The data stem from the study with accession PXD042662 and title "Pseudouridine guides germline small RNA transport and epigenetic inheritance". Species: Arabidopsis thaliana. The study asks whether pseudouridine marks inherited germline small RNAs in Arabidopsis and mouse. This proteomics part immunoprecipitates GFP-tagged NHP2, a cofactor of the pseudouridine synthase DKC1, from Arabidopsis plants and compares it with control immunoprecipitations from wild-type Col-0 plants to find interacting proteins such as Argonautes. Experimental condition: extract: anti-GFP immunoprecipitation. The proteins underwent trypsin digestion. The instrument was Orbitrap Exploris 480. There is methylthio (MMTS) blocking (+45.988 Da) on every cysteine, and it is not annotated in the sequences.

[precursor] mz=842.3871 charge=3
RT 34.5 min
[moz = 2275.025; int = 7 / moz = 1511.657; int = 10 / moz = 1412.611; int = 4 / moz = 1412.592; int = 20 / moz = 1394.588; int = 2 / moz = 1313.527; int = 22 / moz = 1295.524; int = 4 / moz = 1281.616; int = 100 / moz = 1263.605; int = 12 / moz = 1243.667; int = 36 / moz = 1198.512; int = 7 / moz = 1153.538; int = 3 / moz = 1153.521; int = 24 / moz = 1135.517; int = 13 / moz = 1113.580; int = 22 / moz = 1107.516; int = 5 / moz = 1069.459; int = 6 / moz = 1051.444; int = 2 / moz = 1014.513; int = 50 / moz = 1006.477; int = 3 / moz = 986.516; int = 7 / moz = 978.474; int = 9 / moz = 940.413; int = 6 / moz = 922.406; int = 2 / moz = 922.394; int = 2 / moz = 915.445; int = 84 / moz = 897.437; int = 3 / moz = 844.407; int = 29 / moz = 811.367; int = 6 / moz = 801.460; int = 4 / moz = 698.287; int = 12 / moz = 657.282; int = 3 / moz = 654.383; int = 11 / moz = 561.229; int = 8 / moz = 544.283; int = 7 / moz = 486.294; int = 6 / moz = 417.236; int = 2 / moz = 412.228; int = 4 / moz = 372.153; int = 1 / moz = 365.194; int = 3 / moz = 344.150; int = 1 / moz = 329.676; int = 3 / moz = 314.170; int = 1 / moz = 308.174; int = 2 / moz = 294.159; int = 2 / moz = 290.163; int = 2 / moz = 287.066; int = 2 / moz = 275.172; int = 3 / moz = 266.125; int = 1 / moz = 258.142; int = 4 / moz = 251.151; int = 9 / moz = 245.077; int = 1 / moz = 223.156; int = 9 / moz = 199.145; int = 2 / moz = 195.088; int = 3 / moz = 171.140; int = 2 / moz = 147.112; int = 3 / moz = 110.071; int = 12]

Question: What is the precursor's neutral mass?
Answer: Subtract 1.00728 from the m/z and multiply the result by 3: 2524.139 Da.

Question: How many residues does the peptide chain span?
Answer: 22 residues in total.

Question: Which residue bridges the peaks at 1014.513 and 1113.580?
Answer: The difference is 99.067, which corresponds to valine (V), residue mass 99.068.

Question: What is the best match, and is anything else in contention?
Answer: HLGHVNADAVVVDEEELHCHQK (probable, 90%)

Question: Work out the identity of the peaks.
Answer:
147.112,y1
275.172,y2
412.228,y3
561.229,y4
698.287,y5
811.367,y6
940.413,y7
1069.459,y8
1198.512,y9
1313.527,y10
1412.592,y11
1511.657,y12
2275.025,y20
251.151,b2
308.174,b3
329.676,b6++
365.194,b7++
844.407,b8
915.445,b9
1014.513,b10
1113.580,b11
258.142,y2-NH3
922.406,y7-H2O
1051.444,y8-H2O
1295.524,y10-H2O
1394.588,y11-H2O
290.163,b3-H2O
897.437,b9-H2O
223.156,a2
986.516,a10
195.088,internal-GH
199.145,internal-VV
245.077,internal-DE
266.125,internal-HQ
287.066,internal-HC
294.159,internal-GHV
314.170,internal-VVD
372.153,internal-NADA
110.071,imm(H)

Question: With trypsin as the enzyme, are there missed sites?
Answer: None present.